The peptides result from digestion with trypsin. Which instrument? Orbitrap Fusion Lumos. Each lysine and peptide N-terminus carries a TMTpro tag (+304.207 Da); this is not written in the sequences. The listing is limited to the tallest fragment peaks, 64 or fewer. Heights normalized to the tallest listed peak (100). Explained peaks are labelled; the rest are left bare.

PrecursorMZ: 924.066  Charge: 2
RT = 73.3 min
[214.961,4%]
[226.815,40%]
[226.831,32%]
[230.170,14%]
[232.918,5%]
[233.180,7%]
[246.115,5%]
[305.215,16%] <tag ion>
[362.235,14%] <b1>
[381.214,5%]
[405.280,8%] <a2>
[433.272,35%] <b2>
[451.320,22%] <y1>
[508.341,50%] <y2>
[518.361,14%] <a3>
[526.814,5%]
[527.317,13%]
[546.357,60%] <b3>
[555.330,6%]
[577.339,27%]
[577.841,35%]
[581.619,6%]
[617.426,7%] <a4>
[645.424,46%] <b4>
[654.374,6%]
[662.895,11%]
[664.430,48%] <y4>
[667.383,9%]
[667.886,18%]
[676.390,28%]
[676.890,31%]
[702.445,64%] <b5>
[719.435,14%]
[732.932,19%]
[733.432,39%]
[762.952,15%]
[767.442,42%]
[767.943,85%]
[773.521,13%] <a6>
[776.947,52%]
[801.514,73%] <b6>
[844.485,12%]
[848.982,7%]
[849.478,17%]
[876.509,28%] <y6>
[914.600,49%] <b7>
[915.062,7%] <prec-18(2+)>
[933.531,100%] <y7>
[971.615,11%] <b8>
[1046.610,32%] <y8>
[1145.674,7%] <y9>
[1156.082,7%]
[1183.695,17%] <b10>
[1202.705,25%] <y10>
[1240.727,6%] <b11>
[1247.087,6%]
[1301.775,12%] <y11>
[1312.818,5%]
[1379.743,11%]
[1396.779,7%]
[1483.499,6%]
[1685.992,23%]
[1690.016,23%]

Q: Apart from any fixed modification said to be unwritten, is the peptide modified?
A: Yes - deamidation on N10.

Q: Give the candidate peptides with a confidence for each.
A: GAIVGVIGPN(+0.98)GVGK (99%)

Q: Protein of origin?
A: Energy-dependent translational throttle protein EttA (ettA, Q6MNC7), residues 353 to 366.

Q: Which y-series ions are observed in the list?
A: y1, y2, y4, y6, y7, y8, y9, y10 and y11.